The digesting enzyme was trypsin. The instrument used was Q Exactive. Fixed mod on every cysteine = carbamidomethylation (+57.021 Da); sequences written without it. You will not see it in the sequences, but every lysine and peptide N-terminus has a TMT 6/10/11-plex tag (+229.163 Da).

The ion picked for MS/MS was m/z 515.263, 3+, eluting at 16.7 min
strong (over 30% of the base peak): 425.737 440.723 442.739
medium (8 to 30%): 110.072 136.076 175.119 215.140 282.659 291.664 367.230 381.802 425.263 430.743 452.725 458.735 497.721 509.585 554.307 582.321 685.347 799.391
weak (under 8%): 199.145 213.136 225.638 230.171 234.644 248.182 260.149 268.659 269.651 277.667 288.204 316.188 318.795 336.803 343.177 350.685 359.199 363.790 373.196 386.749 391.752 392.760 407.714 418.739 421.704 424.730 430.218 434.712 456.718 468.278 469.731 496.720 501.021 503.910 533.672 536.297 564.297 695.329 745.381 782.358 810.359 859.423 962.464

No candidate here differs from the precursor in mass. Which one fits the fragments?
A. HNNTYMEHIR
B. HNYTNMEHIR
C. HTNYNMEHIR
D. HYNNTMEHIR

Choice C (HTNYNMEHIR). In terms of matched b and y ions, the counts are 10 for A, 13 for B, 17 for C and 10 for D.

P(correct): 0.90
Interpreted peaks: 110.072 H immonium; 136.076 Y immonium; 175.119 y1; 213.136 y3^2+; 225.638 b2-H2O^2+; 230.171 cleaved tag; 234.644 b2^2+; 282.659 b3-H2O^2+; 288.204 y2; 291.664 b3^2+; 343.177 y5^2+; 367.230 b1; 373.196 b4^2+; 421.704 b5-NH3^2+; 425.263 y3; 430.218 b5^2+; 468.278 b2; 509.585 parent-NH3^3+; 536.297 y4-H2O; 554.307 y4; 582.321 b3; 685.347 y5; 745.381 b4; 782.358 y6-NH3; 799.391 y6; 859.423 b5